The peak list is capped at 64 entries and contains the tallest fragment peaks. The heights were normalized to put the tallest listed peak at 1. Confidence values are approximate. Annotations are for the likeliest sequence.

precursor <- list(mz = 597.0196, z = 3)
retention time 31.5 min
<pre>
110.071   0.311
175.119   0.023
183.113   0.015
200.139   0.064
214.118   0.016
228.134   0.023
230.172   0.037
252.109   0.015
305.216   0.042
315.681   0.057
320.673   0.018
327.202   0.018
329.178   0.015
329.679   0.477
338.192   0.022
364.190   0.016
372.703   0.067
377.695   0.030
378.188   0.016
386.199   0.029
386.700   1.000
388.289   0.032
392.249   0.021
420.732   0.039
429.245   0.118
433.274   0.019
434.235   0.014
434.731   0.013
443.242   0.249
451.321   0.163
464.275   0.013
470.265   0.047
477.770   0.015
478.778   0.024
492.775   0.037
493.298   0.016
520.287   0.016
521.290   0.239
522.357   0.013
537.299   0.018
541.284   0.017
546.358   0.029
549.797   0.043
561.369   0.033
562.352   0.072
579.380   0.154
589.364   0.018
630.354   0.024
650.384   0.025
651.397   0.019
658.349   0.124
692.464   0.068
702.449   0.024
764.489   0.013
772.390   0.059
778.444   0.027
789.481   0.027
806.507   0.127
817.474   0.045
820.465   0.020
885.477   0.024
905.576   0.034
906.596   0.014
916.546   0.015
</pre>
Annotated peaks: y1 451.321; y2 522.357; y3 651.397; y4 764.489; b1 433.274; b2 546.358; b5 817.474; b6++ 477.770; a5 789.481; immonium H 110.071; whole tag 305.216
Candidate sequences:
1. (tmtpro)-QLPSSHALEAK(tmtpro) [90%]
Modifications: a TMTpro tag on the N-terminus and a TMTpro tag on K11
Calculated mass: 1788.0391 Da
Matched intensity: 16%
Backbone bonds with an ion: 8 of 10
Source protein: Solute carrier family 35 member F5 (SLC35F5, Q8WV83)
Location: 204-214
Species: Homo sapiens
Residues whose order the peaks leave open: P3-S5

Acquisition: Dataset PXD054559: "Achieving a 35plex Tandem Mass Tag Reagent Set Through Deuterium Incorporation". The analysed material came from Homo sapiens. The sample: material: cells. The proteins had been digested by trypsin. Acquired with HCD fragmentation.